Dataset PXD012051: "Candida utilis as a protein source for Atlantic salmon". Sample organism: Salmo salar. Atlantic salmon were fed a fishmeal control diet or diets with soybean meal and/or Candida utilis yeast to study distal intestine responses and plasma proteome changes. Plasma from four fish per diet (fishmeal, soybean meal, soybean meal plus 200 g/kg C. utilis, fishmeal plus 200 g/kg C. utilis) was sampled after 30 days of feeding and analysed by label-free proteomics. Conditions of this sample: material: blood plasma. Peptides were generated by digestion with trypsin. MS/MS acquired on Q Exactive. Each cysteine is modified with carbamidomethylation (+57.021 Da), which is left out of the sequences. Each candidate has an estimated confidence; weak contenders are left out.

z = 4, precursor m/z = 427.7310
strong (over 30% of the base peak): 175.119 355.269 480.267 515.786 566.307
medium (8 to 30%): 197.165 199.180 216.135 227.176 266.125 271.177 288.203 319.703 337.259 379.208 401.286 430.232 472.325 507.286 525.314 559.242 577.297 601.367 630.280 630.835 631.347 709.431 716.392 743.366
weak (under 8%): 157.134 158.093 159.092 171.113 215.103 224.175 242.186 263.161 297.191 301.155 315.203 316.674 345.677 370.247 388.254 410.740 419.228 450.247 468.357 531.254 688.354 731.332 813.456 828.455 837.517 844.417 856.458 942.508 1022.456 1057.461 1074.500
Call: SKVDFTASRDEAIIR
ID confidence: 99%
Calculated mass: 1706.8951 Da; Precursor error: -0.1 ppm; Explained intensity: 60%; Cleavages seen: 12 of 14; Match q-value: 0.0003; Source protein: Apolipoprotein B-100 (LOC106571178, A0A1S3M854); Location: 1566-1580; Neutral mass: 1706.895 Da; Residues whose order the peaks leave open: S1-K2, S8-R9
Peak annotations:
mz,ion
515.79,y_9++
480.27,y_8++
175.12,y_1
566.31,y_10++
288.20,y_2
199.18,int II-CO
430.23,b_4
716.39,y_6
216.14,b_2
601.37,y_5
401.29,y_3
577.30,b_5
472.33,y_4
271.18,y_2-NH3
227.18,int II
630.84,y_11-H2O++
688.35,y_12-H2O++
297.19,b_3-H2O
158.09,y_1-NH3
215.10,int VD
942.51,y_8-NH3
315.20,b_3